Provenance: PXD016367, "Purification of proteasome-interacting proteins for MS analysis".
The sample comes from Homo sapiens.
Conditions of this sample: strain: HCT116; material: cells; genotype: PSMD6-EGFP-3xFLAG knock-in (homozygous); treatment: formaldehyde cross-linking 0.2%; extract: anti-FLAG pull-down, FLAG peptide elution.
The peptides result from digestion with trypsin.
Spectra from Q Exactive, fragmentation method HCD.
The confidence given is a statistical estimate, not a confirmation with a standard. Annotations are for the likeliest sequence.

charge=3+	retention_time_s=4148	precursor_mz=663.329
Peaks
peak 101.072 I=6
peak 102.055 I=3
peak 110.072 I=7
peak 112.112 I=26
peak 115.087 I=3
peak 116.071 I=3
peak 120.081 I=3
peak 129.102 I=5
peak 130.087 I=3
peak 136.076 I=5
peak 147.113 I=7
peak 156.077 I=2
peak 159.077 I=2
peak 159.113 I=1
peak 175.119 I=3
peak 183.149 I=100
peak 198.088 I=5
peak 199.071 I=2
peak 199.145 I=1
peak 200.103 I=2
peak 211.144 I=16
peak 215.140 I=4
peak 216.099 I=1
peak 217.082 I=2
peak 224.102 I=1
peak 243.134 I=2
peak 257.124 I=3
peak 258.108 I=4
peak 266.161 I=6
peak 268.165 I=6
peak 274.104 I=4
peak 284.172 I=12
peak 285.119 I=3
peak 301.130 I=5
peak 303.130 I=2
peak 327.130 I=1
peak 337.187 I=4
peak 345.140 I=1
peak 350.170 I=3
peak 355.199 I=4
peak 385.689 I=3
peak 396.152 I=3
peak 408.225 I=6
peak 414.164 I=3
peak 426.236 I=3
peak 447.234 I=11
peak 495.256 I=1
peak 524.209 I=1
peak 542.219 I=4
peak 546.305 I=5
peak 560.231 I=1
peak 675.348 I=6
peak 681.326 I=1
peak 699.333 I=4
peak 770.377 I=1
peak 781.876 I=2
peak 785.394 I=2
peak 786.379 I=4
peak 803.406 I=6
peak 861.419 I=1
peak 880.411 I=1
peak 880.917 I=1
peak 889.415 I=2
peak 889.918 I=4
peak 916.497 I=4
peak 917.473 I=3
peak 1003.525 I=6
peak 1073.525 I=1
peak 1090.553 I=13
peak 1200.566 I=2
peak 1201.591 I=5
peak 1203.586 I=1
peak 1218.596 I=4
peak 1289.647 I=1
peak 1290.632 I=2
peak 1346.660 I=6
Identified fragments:
147.11 y1
284.17 y2
447.23 y3
546.31 y4
675.35 y5
803.41 y6
916.50 y7
1003.53 y8
1090.55 y9
1218.60 y10
1289.65 y11
1346.66 y12
781.88 y14++
889.42 y17++
211.14 b2
268.17 b3
355.20 b4
426.24 b5
699.33 b8
770.38 b9
129.10 y1-H2O
130.09 y1-NH3
266.16 y2-H2O
785.39 y6-H2O
786.38 y6-NH3
1073.53 y9-NH3
1201.59 y10-NH3
880.92 y17-NH3++
337.19 b4-H2O
408.23 b5-H2O
495.26 b6-H2O
681.33 b8-H2O
880.41 b10-H2O
183.15 a2
159.08 int. SA
198.09 int. QS-H2O
199.07 int. SE-H2O
200.10 int. AQ
216.10 int. QS
217.08 int. SE
257.12 int. GAQ
258.11 int. QE
274.10 int. SEG
285.12 int. QSS-H2O
301.13 int. YH
303.13 int. QSS
345.14 int. ASEG
101.07 Q immonium
102.06 E immonium
110.07 H immonium
136.08 Y immonium
Top candidate: [Delta:H(2)C(2)]-AIGSASEGAQSSLQEVYHK, fairly high, 85%; else something unlisted, very low, 15%
Monoisotopic mass: 1986.9647 Da | Explained intensity: 80% | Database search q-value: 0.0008 | Source protein: Proteasome subunit alpha type-5 (PSMA5, P28066) | Neutral mass: 1986.965 Da | Residues the ladder does not order: A1-I2, S6-E7